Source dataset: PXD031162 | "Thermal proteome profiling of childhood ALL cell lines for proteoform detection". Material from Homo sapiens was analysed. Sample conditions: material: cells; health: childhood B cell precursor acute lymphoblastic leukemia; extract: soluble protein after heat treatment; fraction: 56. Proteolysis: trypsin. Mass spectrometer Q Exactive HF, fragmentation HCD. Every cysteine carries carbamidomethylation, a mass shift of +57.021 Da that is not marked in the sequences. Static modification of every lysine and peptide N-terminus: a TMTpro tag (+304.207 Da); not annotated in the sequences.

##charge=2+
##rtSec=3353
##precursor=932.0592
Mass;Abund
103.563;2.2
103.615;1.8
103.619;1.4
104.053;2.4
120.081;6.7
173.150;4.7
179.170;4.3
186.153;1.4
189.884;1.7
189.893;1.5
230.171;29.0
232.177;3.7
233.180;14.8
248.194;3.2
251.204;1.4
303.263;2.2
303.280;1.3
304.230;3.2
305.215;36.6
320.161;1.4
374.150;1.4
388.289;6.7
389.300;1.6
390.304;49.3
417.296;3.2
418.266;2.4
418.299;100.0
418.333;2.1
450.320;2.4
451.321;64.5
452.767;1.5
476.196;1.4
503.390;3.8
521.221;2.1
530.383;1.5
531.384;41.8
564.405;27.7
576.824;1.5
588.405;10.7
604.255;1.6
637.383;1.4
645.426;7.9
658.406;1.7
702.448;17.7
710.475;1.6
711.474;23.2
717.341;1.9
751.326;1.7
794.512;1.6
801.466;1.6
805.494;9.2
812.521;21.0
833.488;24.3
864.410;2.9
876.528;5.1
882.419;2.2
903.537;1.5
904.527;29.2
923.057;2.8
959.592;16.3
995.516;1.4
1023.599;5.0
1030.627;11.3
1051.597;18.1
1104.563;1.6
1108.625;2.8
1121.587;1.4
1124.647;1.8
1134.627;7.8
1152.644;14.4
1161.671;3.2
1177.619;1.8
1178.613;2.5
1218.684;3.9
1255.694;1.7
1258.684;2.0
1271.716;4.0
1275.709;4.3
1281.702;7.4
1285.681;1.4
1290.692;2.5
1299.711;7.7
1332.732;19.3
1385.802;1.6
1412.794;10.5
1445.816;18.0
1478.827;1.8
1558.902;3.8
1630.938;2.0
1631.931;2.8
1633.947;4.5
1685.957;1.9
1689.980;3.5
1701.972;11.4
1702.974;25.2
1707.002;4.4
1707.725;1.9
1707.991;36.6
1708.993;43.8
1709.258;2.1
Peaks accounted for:
104.053 imm. M
120.081 imm. F
305.215 whole tag
320.161 internal AFT
390.304 a1
418.299 b1
451.321 y1
503.390 a2
531.384 b2
564.405 y2
588.405 b3
645.426 b4
702.448 b5
711.474 y3
794.512 y4-H2O
805.494 a6
812.521 y4
833.488 b6
876.528 a7
904.527 b7
923.057 precursor-H2O++
959.592 y5
1023.599 a8
1030.627 y6
1051.597 b8
1124.647 a9
1134.627 b9-H2O
1152.644 b9
1161.671 y7
1218.684 y8
1258.684 y9-NH3
1271.716 a10
1275.709 y9
1281.702 b10-H2O
1299.711 b10
1332.732 y10
1412.794 b11
1445.816 y11
Sequence: IIGGGMAFTFLK
Match confidence: near certain, 99%
Other candidates: none
PTMs: only the fixed ones | Formula: C76[13C]14H145N15[15N]4O20S | Calculated monoisotopic mass: 1862.0985 Da | Precursor mass error: +2.9 ppm | Matched intensity: 69% | Bond coverage: 11 of 11 | Taxon: Homo sapiens | Measured neutral mass: 1862.104 Da | Stretches of unproven order: none